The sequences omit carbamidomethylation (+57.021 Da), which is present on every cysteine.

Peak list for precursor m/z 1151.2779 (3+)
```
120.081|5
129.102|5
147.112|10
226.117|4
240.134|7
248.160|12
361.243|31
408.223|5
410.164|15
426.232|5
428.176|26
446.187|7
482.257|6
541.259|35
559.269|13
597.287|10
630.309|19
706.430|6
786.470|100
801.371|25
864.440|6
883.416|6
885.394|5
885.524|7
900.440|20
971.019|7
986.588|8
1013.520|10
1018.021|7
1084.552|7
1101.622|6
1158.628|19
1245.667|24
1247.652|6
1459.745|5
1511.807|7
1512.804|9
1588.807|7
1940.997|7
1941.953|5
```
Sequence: (+43.01)-EATTLANGVLASLNLPAAIEDVSGDTVPQSILTK
Conf.: high
Formula: C149H251N39O54
Calculated mass: 3450.8094 Da
Explained intensity: 89%
Protein: Programmed cell death 6-interacting protein (PDCD6IP, Q8WUM4)
Location: 387-420
Taxon: Homo sapiens
Measured neutral mass: 3450.812 Da
Ion assignments:
- y1-H2O, 129.102
- y1, 147.112
- internal PQ, 226.117
- internal PAA, 240.134
- y2, 248.160
- y3, 361.243
- internal TVPQ, 426.232
- b4-H2O, 428.176
- b4, 446.187
- internal PAAIE, 482.257
- b5-H2O, 541.259
- b5, 559.269
- internal PAAIED, 597.287
- b6, 630.309
- y7, 786.470
- b8, 801.371
- b9-NH3, 883.416
- y8, 885.524
- b9, 900.440
- y19^2, 971.019
- y9, 986.588
- b10, 1013.520
- b11, 1084.552
- y10, 1101.622
- y11, 1158.628
- y12, 1245.667
- y14, 1459.745
- b15, 1511.807
- b15 isotope, 1512.804
- y15, 1588.807
- y19, 1940.997

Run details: Sampled organism(s): Homo sapiens. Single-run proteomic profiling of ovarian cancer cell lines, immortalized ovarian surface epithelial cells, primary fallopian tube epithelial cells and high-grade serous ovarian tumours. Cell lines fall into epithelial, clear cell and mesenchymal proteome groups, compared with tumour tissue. Experimental condition: material: primary fallopian tube epithelial cells. Protease for the digest: trypsin. Fragmentation used: HCD.